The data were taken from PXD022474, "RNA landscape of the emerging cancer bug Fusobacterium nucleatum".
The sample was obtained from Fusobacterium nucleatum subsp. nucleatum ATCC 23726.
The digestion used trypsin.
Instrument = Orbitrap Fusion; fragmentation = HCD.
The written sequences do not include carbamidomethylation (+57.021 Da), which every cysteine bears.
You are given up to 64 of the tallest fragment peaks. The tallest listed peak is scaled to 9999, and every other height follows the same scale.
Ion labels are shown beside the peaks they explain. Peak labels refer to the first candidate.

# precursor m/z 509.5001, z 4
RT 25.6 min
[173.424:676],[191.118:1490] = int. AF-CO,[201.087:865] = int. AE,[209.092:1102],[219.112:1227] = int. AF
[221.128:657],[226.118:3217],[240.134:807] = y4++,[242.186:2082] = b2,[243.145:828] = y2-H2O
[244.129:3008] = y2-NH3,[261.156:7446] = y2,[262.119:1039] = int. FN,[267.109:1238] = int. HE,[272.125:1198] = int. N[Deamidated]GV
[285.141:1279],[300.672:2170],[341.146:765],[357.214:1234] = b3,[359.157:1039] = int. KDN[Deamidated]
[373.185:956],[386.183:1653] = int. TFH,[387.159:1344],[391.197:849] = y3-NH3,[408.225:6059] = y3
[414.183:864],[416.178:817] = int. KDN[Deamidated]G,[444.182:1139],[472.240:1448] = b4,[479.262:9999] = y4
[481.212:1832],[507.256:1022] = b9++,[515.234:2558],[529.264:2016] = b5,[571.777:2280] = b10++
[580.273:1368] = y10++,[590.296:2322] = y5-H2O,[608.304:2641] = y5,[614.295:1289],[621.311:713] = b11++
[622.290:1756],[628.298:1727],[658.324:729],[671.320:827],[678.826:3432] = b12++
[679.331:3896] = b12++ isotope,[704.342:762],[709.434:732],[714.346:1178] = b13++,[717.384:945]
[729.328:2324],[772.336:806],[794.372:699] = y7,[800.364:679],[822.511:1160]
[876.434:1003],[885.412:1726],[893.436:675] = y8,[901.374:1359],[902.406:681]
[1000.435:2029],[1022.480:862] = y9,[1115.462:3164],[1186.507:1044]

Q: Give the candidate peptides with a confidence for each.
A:
  LKDN[Deamidated]GVTFHEVDAEAFNK | 98%

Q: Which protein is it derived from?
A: Bacterial extracellular solute-binding protein, family 7 (HMPREF0397_0438, D5RB53), residues 295 to 312.